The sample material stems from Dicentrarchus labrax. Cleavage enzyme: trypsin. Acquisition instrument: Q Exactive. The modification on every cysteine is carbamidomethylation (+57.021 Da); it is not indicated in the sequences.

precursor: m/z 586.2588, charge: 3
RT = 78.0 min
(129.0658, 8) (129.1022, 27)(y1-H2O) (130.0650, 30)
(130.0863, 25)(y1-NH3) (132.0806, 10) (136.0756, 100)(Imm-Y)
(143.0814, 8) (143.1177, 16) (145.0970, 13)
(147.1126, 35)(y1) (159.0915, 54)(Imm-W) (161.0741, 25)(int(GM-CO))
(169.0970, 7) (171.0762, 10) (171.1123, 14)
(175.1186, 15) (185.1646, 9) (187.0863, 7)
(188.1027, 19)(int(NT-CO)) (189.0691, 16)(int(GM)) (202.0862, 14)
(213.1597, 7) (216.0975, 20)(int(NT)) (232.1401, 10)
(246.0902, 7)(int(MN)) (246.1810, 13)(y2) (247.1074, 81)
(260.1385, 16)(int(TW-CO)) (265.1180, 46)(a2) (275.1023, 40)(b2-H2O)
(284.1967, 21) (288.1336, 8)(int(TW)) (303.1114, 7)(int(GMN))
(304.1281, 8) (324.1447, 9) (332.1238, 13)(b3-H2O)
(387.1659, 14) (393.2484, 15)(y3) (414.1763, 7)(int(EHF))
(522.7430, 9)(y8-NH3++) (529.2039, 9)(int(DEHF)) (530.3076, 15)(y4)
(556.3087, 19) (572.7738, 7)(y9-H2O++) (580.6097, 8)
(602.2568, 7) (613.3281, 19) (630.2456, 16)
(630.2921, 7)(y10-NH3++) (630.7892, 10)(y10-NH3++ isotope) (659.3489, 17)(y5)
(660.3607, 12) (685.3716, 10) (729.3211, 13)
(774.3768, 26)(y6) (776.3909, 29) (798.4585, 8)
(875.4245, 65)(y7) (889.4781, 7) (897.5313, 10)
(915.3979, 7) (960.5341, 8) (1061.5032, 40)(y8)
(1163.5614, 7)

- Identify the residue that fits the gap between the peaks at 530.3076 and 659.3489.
  Observed 129.0413, residue mass 129.0426, matched to glutamate (E).

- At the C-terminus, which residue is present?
  Lysine (K).

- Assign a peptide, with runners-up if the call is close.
  EYGMNTWTDEHFVK 99%

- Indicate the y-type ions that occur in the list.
  y1, y2, y3, y4, y5, y6, y7 and y8.

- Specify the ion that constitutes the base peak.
  The peak at m/z 136.0756 is the ion Imm-Y, which here means the immonium ion of tyrosine.

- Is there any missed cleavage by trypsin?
  Zero.